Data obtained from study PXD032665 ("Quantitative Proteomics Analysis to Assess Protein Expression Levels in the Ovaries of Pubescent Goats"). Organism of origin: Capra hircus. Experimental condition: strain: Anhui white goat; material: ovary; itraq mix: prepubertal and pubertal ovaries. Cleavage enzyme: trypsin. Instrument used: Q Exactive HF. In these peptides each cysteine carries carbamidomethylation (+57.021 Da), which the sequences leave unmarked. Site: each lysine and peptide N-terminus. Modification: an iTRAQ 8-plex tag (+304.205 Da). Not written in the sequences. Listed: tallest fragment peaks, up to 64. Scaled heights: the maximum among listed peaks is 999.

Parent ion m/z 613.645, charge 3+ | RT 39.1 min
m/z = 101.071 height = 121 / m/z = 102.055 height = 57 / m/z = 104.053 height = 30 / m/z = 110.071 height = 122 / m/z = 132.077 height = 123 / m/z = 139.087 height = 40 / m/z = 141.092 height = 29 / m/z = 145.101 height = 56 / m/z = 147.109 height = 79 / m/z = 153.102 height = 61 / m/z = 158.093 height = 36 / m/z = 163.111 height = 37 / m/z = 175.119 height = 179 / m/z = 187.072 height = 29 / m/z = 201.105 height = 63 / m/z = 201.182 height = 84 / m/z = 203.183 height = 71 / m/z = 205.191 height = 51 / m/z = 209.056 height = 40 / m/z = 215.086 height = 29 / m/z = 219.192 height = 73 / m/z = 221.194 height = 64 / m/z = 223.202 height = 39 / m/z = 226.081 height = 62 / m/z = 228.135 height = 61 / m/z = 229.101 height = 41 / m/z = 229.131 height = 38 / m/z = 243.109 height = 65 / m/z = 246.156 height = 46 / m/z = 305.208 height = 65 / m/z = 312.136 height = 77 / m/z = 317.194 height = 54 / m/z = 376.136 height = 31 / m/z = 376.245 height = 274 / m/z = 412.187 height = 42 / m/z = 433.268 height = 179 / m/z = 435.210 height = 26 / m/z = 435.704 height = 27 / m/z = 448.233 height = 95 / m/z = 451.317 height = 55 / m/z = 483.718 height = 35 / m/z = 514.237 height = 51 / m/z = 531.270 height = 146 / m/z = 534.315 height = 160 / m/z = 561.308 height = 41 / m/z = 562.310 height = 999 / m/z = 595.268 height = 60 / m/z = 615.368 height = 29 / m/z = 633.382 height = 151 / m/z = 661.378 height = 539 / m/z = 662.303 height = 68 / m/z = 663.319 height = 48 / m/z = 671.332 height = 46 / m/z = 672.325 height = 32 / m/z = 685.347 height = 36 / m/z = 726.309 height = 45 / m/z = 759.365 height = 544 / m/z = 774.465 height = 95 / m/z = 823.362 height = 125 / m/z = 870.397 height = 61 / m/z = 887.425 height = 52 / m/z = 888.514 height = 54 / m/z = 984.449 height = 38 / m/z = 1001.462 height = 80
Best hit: AGEVINQPMM[+15.9949]MAAR - 90%; alternatively AGEVINQPM[+15.9949]MMAAR - 5%
These differ only in where the modification sits.
Matched intensity: 71%
Cleavages seen: 13 of 13
Precursor neutral mass: 1837.913 Da
Stretches of unproven order: none
Explained peaks for the leading candidate: 562.310 b3 | 759.365 y7-CH4SO | 661.378 b4 | 376.245 b1 | 175.119 y1 | 433.268 b2 | 534.315 a3 | 633.382 a4 | 531.270 y5-CH4SO | 823.362 y7 | 101.071 imm(Q) | 774.465 b5 | 448.233 y4 | 1001.462 y9-CH4SO | 243.109 internal NQ | 201.105 internal PM-CO | 228.135 internal IN | 595.268 y5 | 102.055 imm(E) | 888.514 b6 | 317.194 y3 | 887.425 y8-CH4SO | 246.156 y2 | 726.309 y6 | 412.187 y7^2 | 229.101 internal PM | 229.131 y2-NH3 | 158.093 y1-NH3 | 376.136 internal PMM[+15.9949] | 104.053 imm(M) | 187.072 internal GE